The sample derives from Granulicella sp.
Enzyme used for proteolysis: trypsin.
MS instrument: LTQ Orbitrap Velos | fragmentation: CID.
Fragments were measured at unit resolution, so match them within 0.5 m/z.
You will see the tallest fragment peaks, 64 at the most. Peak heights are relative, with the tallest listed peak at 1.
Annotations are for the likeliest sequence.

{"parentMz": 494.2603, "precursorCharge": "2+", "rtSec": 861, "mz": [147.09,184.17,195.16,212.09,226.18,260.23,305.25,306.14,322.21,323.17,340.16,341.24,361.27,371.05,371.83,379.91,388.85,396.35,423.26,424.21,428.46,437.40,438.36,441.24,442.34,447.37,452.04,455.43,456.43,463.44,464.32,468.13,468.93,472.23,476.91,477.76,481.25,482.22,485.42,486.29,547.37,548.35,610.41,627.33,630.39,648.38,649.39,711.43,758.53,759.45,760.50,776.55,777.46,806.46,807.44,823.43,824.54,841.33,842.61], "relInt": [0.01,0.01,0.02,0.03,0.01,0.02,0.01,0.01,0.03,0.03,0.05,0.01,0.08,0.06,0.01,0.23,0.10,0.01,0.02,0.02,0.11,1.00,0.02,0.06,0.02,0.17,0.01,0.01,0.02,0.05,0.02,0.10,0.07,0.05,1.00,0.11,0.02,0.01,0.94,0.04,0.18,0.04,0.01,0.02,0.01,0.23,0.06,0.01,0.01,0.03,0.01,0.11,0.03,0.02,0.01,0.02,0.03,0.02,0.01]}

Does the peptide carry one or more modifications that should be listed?
None to report.

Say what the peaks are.
b2 = 212.09, y2 = 260.23, b3-H2O = 322.21, b3-NH3 = 323.17, b3 = 340.16, y3 = 361.27, y7-H2O 2+ = 379.91, y7 2+ = 388.85, b4-NH3 = 424.21, y8-H2O 2+ = 428.46, y8 2+ = 437.40, b4 = 441.24, b4 iso1 = 442.34, y4-H2O = 472.23, b5-NH3 = 481.25, parent-H2O 2+ = 485.42, y5 = 547.37, y5 iso1 = 548.35, y6 = 648.38, y6 iso1 = 649.39, y7-NH3 = 759.45, y7-NH3 iso1 = 760.50, y7 = 776.55, y7 iso1 = 777.46, b8-H2O = 823.43, b8-NH3 = 824.54

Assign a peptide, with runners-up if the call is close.
- NPQTGETIK [99%]

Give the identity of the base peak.
Peak m/z 437.40 -> y8 2+: the last 8 residues (PQTGETIK), charge 2+.

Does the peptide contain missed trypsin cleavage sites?
None.

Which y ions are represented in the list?
y2, y3, y5, y6, y7 and y8.